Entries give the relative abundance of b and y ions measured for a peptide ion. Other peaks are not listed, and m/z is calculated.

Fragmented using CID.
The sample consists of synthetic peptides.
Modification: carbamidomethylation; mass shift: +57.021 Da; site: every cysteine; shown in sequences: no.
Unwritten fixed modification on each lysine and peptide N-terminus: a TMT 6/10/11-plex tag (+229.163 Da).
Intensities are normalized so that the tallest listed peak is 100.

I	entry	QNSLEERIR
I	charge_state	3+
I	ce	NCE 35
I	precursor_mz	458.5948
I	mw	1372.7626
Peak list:
287.177 / 100 "y4²⁺"
801.430 / 35 "b5"
543.791 / 31 "b7²⁺"
222.656 / 25 "y3²⁺"
559.304 / 25 "b3"
600.333 / 24 "b8²⁺"
444.304 / 21 "y3"
451.756 / 17 "y7²⁺"
175.119 / 14 "y1"
472.272 / 12 "b2"
672.388 / 11 "b4"
288.203 / 9 "y2"
930.473 / 7 "b6"
358.229 / 6 "b1"
508.778 / 6 "y8²⁺"
408.240 / 5 "y6²⁺"
573.347 / 5 "y4"
702.389 / 4 "y5"
351.698 / 2 "y5²⁺"
END

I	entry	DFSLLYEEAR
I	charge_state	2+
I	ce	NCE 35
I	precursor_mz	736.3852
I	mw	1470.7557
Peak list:
805.466 / 100 "b5"
1226.614 / 75 "b8"
692.382 / 57 "b4"
1097.572 / 54 "b7"
1127.573 / 49 "y9"
968.529 / 45 "b6"
246.156 / 42 "y2"
345.197 / 39 "b1"
980.505 / 32 "y8"
579.298 / 27 "b3"
667.305 / 24 "y5"
780.389 / 22 "y6"
375.199 / 21 "y3"
492.266 / 16 "b2"
893.473 / 16 "y7"
1297.651 / 16 "b9"
490.756 / 8 "y8²⁺"
504.241 / 6 "y4"
END

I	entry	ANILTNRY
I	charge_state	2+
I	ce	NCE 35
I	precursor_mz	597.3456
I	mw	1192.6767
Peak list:
506.809 / 100 "b7²⁺"
641.418 / 75 "b4"
528.334 / 54 "b3"
893.484 / 38 "y7"
742.466 / 36 "b5"
415.250 / 28 "b2"
666.357 / 26 "y5"
856.509 / 21 "b6"
779.441 / 17 "y6"
301.207 / 16 "b1"
553.273 / 16 "y4"
338.182 / 8 "y2"
447.246 / 7 "y7²⁺"
452.225 / 7 "y3"
182.081 / 1 "y1"
390.224 / 1 "y6²⁺"
END

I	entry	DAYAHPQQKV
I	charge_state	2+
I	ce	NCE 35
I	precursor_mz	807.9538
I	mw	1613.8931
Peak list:
828.514 / 100 "y5"
787.394 / 62 "b5"
650.335 / 42 "b4"
749.414 / 30 "b9²⁺"
579.298 / 22 "b3"
965.573 / 19 "y6"
635.859 / 17 "y9²⁺"
1036.610 / 14 "y7"
731.461 / 12 "y4"
345.197 / 10 "b1"
1270.711 / 10 "y9"
416.234 / 8 "b2"
603.403 / 8 "y3"
475.344 / 6 "y2"
1199.673 / 6 "y8"
1012.505 / 4 "b7"
1140.564 / 3 "b8"
414.761 / 2 "y5²⁺"
483.290 / 2 "y6²⁺"
600.340 / 2 "y8²⁺"
518.809 / 1 "y7²⁺"
END

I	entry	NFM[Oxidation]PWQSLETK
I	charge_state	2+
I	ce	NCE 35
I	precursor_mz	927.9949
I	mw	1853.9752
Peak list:
1217.673 / 100 "y8"
491.282 / 34 "b2"
638.317 / 33 "b3"
806.482 / 29 "y5"
477.323 / 28 "y2"
344.213 / 15 "b1"
606.366 / 14 "y3"
719.450 / 13 "y4"
1378.666 / 13 "b9"
376.276 / 12 "y1"
1049.508 / 9 "b6"
1364.708 / 8 "y9"
934.541 / 6 "y6"
1120.620 / 6 "y7"
1249.624 / 5 "b8"
1511.777 / 5 "y10"
1479.714 / 4 "b10"
1136.540 / 3 "b7"
609.340 / 2 "y8²⁺"
735.370 / 1 "b4"
END